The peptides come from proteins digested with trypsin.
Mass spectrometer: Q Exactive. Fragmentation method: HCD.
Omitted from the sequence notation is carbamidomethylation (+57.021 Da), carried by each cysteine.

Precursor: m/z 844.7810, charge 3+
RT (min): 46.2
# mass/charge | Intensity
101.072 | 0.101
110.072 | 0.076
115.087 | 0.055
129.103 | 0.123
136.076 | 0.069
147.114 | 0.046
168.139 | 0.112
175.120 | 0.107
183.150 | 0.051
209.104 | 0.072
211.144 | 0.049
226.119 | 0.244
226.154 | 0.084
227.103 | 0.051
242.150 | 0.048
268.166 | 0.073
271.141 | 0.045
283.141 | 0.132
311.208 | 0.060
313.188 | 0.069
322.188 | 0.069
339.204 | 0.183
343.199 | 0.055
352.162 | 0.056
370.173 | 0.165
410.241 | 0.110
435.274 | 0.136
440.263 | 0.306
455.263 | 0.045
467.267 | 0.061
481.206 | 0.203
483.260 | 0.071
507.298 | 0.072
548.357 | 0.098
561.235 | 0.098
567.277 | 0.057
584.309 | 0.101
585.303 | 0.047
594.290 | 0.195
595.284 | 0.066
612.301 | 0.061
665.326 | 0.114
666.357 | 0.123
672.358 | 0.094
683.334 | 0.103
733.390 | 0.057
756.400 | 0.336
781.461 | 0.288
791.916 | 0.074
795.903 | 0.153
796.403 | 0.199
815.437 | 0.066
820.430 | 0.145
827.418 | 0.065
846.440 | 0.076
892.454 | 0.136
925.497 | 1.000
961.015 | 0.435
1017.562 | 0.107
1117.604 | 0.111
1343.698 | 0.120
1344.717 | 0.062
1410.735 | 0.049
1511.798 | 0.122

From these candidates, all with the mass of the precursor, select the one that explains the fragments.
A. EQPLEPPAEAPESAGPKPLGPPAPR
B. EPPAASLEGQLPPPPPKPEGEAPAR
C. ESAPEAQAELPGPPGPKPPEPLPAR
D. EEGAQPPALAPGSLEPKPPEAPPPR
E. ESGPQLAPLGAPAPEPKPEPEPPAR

E: ESGPQLAPLGAPAPEPKPEPEPPAR.

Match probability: 99%
Fragment ions: y1 at 175.120, y4 at 440.263, y6 at 666.357, y8 at 892.454, y10 at 1117.604, y12 at 1343.698, y12^2 at 672.358, y14 at 1511.798, y14^2 at 756.400, y15^2 at 791.916, y16^2 at 820.430, y18^2 at 925.497, y19^2 at 961.015, y20^2 at 1017.562, b6 at 612.301, b7 at 683.334, b5-H2O at 481.206, b6-H2O at 594.290, b7-H2O at 665.326, a6 at 584.309, PL-CO internal at 183.150, PL internal at 211.144, PQ internal at 226.119, PK internal at 226.154, PE internal at 227.103, QL internal at 242.150, PLG internal at 268.166, GPQ internal at 283.141, QLA internal at 313.188, PQL internal at 339.204, SGPQ internal at 370.173, PQLA internal at 410.241, PQLAP internal at 507.298, imm Q at 101.072